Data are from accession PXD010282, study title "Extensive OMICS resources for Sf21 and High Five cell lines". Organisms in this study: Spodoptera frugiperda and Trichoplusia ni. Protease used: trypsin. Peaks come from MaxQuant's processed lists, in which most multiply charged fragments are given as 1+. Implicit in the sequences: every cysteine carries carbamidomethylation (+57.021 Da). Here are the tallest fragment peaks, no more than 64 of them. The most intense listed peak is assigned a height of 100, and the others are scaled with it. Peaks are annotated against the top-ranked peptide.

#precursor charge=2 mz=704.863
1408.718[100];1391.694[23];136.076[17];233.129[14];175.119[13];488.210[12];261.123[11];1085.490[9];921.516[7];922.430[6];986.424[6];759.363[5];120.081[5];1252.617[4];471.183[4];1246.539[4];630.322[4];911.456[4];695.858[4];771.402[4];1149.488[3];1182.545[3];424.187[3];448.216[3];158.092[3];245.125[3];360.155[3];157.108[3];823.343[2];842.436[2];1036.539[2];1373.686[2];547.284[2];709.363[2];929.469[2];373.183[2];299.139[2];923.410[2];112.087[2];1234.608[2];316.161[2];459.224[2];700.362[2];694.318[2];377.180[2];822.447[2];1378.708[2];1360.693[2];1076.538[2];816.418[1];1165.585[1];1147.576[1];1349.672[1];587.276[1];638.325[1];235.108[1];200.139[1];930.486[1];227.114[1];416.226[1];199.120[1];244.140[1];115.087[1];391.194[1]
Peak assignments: y1 +R at 175.12, y6 at 638.33, y7 +A at 709.36, y8 +L at 822.45, y9 +V at 921.52, y10 +D at 1036.54, y11 +E at 1165.59, y12 +S at 1252.62, b2 +RS at 244.14, b3 +E at 373.18, b4 +D at 488.21, b5 +V at 587.28, b6 +L at 700.36, b7 +A at 771.40, b8 +A at 842.44, b9 +S at 929.47, b10 +F at 1076.54, b11 +A at 1147.58, b12 +S at 1234.61, y1-H2O at 157.11, y1-NH3 at 158.09, y2-NH3 at 245.13, y3-NH3 at 316.16, b2-NH3 at 227.11, b4-NH3 at 471.18, b9-H2O at 911.46, parent-H2O++ at 695.86, parent at 1408.72, internal AASF at 377.18, imm. R-NH3 at 112.09, imm. F at 120.08
Peptide call: RSEDVLAASFASR
Match confidence: 0.99
Modifications: none
Theoretical neutral mass: 1407.7106 Da
Share of listed intensity explained: 58%
Bonds covered: 12 of 12
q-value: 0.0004
Precursor neutral mass: 1407.711 Da
Residues the ladder does not order: none